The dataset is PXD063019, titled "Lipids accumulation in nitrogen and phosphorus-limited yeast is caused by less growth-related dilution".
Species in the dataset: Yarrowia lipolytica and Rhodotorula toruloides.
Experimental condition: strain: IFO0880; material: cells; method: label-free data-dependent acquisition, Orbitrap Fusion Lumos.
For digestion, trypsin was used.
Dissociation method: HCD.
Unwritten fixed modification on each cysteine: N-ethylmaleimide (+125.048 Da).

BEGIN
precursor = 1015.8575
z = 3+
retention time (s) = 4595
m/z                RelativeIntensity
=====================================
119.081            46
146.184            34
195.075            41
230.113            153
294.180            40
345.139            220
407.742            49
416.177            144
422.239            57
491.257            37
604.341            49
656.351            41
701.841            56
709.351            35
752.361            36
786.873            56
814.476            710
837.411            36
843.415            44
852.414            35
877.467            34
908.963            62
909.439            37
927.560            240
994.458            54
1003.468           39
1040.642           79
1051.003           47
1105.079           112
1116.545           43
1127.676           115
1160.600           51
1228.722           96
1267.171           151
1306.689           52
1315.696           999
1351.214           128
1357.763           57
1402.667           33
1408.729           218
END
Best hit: TQDAPPVQPHPFQSSAETSILPIITSQR (high, 98%)
Modifications: none | Precursor error: -2.0 ppm | Share of listed intensity explained: 89% | Bonds covered: 14 of 27 | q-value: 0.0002 | Source protein: Protein CASP (AAT19DRAFT_13170, A0A2T0ADS4) | Protein positions: 498-525 | Species: Rhodotorula toruloides | Neutral mass: 3044.551 Da | Order not fixed by the main ion series: T1-Q2, P6-V7, P9-A16, P22-I23, T25-R28
Fragment annotation: y4 at 491.257; y5 at 604.341; y7 at 814.476; y7^2+ at 407.742; y8 at 927.560; y9 at 1040.642; y10 at 1127.676; y11 at 1228.722; y12 at 1357.763; y20^2+ at 1105.079; y23^2+ at 1267.171; y24^2+ at 1315.696; y25^2+ at 1351.214; y26^2+ at 1408.729; b2 at 230.113; b3 at 345.139; b4 at 416.177; b7 at 709.351; b8 at 837.411; b19^2+ at 1003.468; b21^2+ at 1116.545; y21-17^2+ at 1160.600; y24-18^2+ at 1306.689; b19-18^2+ at 994.458; b20-18^2+ at 1051.003; int(PPV) at 294.180; int(PPVQ) at 422.239; int(PPVQPH) at 656.351